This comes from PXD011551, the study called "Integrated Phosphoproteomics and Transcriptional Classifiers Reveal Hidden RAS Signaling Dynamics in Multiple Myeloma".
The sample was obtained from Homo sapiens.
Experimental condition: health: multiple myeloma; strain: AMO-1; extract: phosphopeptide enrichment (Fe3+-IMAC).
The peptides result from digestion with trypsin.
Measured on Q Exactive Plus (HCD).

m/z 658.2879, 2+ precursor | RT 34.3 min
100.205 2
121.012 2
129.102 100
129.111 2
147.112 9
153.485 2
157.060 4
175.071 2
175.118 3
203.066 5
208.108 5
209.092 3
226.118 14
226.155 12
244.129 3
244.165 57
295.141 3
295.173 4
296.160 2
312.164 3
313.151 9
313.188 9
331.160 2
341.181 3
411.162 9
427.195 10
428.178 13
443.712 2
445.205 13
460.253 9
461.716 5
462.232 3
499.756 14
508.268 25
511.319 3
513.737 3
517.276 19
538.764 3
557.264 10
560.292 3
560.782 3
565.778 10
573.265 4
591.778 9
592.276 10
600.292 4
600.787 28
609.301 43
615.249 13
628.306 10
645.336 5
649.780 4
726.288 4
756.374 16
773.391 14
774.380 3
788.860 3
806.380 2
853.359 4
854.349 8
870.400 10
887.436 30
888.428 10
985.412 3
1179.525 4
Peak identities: 147.112 = y(1) +K, 244.165 = y(2) +P, 411.162 = y(3) +S[Phospho], 615.249 = y(5) +GF, 985.412 = y(8) +NQQ, 557.264 = y(9)++ +K, 203.066 = b(2) +SD, 331.160 = b(3) +K, 445.205 = b(4) +N, 573.265 = b(5) +Q, 129.102 = y(1)-H2O, 226.155 = y(2)-H2O, 313.188 = y(3)-H3PO4, 460.253 = y(4)-H3PO4, 517.276 = y(5)-H3PO4, 645.336 = y(6)-H3PO4, 726.288 = y(6)-NH3, 773.391 = y(7)-H3PO4, 853.359 = y(7)-H2O, 854.349 = y(7)-NH3, 887.436 = y(8)-H3PO4, 508.268 = y(9)-H3PO4++, 565.778 = y(10)-H3PO4++, 313.151 = b(3)-H2O, 427.195 = b(4)-H2O, 428.178 = b(4)-NH3, 175.071 = a(2), 609.301 = parent-H3PO4++, 649.780 = parent-NH3++, 244.129 = int(DK)
ID: SDKNQQGFS[Phospho]PK
Confidence in the match: 99%
Theoretical neutral mass: 1314.5605 Da
Precursor error: +0.5 ppm
Bonds covered: 8 of 10
Protein's organism: Homo sapiens
Residues whose order the peaks leave open: S1-D2, G7-F8